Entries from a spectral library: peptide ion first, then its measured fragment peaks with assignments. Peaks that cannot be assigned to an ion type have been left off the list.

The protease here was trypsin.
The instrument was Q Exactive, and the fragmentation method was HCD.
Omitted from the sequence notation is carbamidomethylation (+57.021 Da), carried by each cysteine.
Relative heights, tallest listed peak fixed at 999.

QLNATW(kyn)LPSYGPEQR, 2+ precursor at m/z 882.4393
175.119 / 45 y1
214.155 / 137 a2
224.139 / 61 b2-H2O
225.123 / 49 b2-NH3
242.150 / 99 b2
269.125 / 36 internal-NAT-H2O
287.135 / 27 internal-NAT
292.129 / 27 internal-TW(kyn)
303.177 / 97 y2
338.182 / 48 b3-H2O
339.166 / 171 b3-NH3
356.192 / 57 b3
409.219 / 42 b4-H2O
410.203 / 93 b4-NH3
427.230 / 48 b4
510.266 / 40 b5-H2O
511.250 / 81 b5-NH3
528.277 / 26 b5
529.273 / 31 y4
569.268 / 27 y5-NH3
586.295 / 120 y5
700.341 / 37 b6-H2O
749.360 / 37 y6
813.424 / 28 b7-H2O
836.389 / 48 y7
873.434 / 76 p-H2O 2+
916.417 / 40 y8-NH3
933.442 / 999 y8
1046.526 / 189 y9
1219.575 / 43 y10-NH3
1236.600 / 158 y10
1337.650 / 138 y11
1408.686 / 63 y12
1522.729 / 128 y13
Reliability: highly likely

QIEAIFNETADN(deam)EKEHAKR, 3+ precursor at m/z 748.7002
175.119 / 330 y1
201.087 / 270 internal-EA
214.155 / 606 a2
224.139 / 245 b2-H2O
225.123 / 267 b2-NH3
242.150 / 131 b2
262.119 / 137 internal-FN
353.181 / 158 b3-H2O
354.166 / 620 b3-NH3
374.251 / 154 y3
424.219 / 239 b4-H2O
425.202 / 453 b4-NH3
506.764 / 86 y8 2+
511.310 / 252 y4
537.304 / 108 b5-H2O
599.796 / 83 y10 2+
640.352 / 189 y5
650.318 / 172 y11 2+
714.842 / 137 y12 2+
742.699 / 609 p-H2O 3+
768.443 / 119 y6
771.862 / 333 y13 2+
836.391 / 129 y14-H2O 2+
836.886 / 194 y14-NH3 2+
845.396 / 999 y14 2+
897.490 / 165 y7
901.938 / 296 y15 2+
937.457 / 183 y16 2+
937.959 / 244 y16 2+ iso1
992.974 / 134 y17-H2O 2+
1001.980 / 384 y17 2+
1012.522 / 192 y8
1127.544 / 178 y9
1198.581 / 191 y10
1299.632 / 263 y11
Reliability: almost certain

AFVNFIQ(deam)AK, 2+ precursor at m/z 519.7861
72.081 / 422 imm(V)
84.081 / 89 imm(K-NH3)
86.097 / 303 imm(L/I)
120.081 / 999 imm(F)
129.102 / 115 y1-H2O
130.086 / 37 y1-NH3
147.113 / 92 y1
186.124 / 169 internal-VN-CO
191.118 / 946 a2
214.119 / 171 internal-VN
218.150 / 173 y2
219.113 / 492 b2
219.149 / 91 internal-FV-CO
233.165 / 37 internal-FI-CO
234.124 / 48 internal-NF-CO
243.134 / 33 internal-IQ(deam)
247.144 / 33 internal-FV
261.160 / 33 internal-FI
262.119 / 86 internal-NF
329.182 / 124 y3-H2O
347.192 / 122 y3
361.187 / 122 internal-FVN
375.202 / 70 internal-NFI
460.276 / 105 y4
504.245 / 42 internal-NFIQ(deam)
607.344 / 92 y5
721.387 / 231 y6
820.456 / 217 y7
Reliability: almost certain

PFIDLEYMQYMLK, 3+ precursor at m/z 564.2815
120.081 / 187 imm(F)
129.102 / 164 y1-H2O
130.086 / 109 y1-NH3
136.076 / 999 imm(Y)
147.113 / 217 y1
201.123 / 104 internal-ID-CO
217.133 / 320 a2
229.118 / 85 internal-ID
245.128 / 401 b2
260.106 / 163 internal-MQ
260.196 / 204 y2
264.133 / 44 internal-QY-CO
267.116 / 164 internal-YM-CO
292.128 / 97 internal-QY
295.111 / 140 internal-YM
330.217 / 48 a3
358.161 / 57 internal-DLE
358.212 / 147 b3
376.185 / 62 internal-FID
391.237 / 165 y3
423.169 / 293 internal-YMQ
473.239 / 621 b4
554.300 / 220 y4
558.327 / 117 a5
586.322 / 122 b5
665.331 / 166 y5-NH3
682.358 / 215 y5
687.370 / 46 a6
715.365 / 161 b6
813.398 / 237 y6
976.460 / 101 y7
Reliability: almost certain

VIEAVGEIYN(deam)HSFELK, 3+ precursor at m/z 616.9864
129.102 / 148 y1-H2O
130.086 / 124 y1-NH3
136.076 / 144 imm(Y)
143.118 / 113 internal-AV-CO
147.113 / 155 y1
157.097 / 65 internal-VG
159.076 / 60 internal-GE-CO
171.113 / 68 internal-AV
173.092 / 132 internal-EA-CO
183.076 / 71 internal-EA-H2O
185.165 / 999 a2
187.071 / 200 internal-GE
201.087 / 265 internal-EA
213.159 / 373 b2
215.139 / 193 internal-IE-CO
228.134 / 61 internal-AVG
243.134 / 147 internal-IE
260.197 / 167 y2
282.144 / 97 internal-EAV-H2O
286.139 / 166 internal-VGE
300.155 / 198 internal-EAV
314.170 / 82 internal-IEA
342.202 / 117 b3
357.176 / 86 internal-EAVG
371.228 / 68 y3-H2O
413.239 / 80 b4
623.339 / 143 y5
669.323 / 65 y11 2+
760.398 / 272 y6
875.426 / 297 y7
1020.477 / 62 y8-H2O
1038.488 / 335 y8
1151.573 / 102 y9
1337.639 / 147 y11
Reliability: almost certain